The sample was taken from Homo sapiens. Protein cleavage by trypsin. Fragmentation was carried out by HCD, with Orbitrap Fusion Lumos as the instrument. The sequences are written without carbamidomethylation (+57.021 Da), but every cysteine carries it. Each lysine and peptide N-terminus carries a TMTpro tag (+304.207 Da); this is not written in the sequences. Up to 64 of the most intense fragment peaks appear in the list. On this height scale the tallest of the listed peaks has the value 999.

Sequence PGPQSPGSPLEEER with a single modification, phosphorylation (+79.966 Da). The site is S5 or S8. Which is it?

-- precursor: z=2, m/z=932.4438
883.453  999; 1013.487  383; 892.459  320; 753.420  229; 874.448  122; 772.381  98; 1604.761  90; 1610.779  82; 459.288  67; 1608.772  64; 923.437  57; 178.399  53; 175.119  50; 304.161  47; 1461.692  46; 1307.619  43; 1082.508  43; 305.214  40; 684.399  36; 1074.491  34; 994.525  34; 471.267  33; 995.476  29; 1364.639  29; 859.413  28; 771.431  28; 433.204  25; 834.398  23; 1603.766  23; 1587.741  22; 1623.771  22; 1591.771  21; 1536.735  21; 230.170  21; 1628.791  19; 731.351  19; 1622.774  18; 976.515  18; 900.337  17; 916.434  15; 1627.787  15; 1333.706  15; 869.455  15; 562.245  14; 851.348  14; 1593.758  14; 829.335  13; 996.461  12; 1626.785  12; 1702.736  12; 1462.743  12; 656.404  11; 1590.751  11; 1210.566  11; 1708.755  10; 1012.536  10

The assignment to S5 agrees with y7 at 859.413, y8 at 916.434 and y9 at 1013.487, while the assignment to S8 does not. The peptide is PGPQS(+79.97)PGSPLEEER; the site is S5.

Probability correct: 0.99
Assignments:
  883.45 parent-H3PO4 2+
  1013.49 y9
  753.42 b5-H3PO4
  772.38 y6
  459.29 b2
  923.44 parent-H2O 2+
  175.12 y1
  304.16 y2
  1307.62 y12-H3PO4
  1082.51 y10-H3PO4
  305.21 whole tag
  684.40 b4
  1074.49 b8-H2O
  994.53 b8-H3PO4
  995.48 y9-H2O
  1364.64 y13-H3PO4
  859.41 y7
  433.20 y3
  916.43 y8
  1333.71 b11-H3PO4
  562.25 y4
  996.46 y9-NH3
  1462.74 b12-H3PO4
  656.40 a4
  1210.57 y11-H3PO4